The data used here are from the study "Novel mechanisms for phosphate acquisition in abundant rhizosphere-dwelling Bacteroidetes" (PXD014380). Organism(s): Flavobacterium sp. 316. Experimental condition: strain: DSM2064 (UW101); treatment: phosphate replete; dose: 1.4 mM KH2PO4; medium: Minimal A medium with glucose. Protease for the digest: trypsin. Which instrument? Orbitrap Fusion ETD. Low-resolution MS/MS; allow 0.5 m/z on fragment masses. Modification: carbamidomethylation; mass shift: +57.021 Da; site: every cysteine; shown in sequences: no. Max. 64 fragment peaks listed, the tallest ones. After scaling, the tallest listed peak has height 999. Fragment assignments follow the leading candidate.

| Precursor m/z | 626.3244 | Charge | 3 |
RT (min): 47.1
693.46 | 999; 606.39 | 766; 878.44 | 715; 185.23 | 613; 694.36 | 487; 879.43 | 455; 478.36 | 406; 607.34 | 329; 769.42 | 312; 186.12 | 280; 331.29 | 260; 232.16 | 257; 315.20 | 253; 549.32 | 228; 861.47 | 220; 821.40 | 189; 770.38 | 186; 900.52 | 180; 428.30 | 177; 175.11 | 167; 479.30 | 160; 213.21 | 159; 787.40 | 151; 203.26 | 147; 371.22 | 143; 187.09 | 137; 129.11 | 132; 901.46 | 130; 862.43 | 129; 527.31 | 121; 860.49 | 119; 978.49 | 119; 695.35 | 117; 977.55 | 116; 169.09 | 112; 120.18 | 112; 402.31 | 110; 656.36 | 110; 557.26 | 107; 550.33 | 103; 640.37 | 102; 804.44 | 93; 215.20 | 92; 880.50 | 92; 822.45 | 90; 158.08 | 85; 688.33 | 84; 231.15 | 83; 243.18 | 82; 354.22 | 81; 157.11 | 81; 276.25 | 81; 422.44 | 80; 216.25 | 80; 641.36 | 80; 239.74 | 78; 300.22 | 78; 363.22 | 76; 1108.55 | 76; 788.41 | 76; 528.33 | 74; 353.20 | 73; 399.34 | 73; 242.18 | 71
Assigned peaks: 693.46 y7 | 606.39 y6 | 878.44 y9 | 185.23 a2 | 694.36 y7 M+1 | 879.43 y9 M+1 | 478.36 y4 | 607.34 y6 M+1 | 769.42 b7 | 331.29 y3 | 232.16 y2 | 549.32 y5 | 861.47 y9-17 | 821.40 y8 | 770.38 b7 M+1 | 900.52 b8 | 175.11 y1 | 479.30 y4 M+1 | 213.21 b2 | 371.22 a4 | 901.46 b8 M+1 | 862.43 y9-17 M+1 | 527.31 b5 | 860.49 y9-18 | 977.55 y10 | 120.18 imm(F) | 550.33 y5 M+1 | 640.37 b6 | 804.44 y15^2+ or y8-17 | 215.20 y2-17 | 822.45 y8 M+1 | 158.08 y1-17 | 157.11 y1-18 | 239.74 y4^2+ | 1108.55 y11 | 399.34 b4 | 242.18 a3
Peptide matches:
1. VIGEQLEMVGQSGAFVGR - 99%
Elemental formula: C81H133N23O26S; Precursor error: +0.0 ppm; Matched intensity: 74%; Cleavages seen: 15 of 17; Measured neutral mass: 1875.951 Da; Order not fixed by the main ion series: V1-I2, G3-E4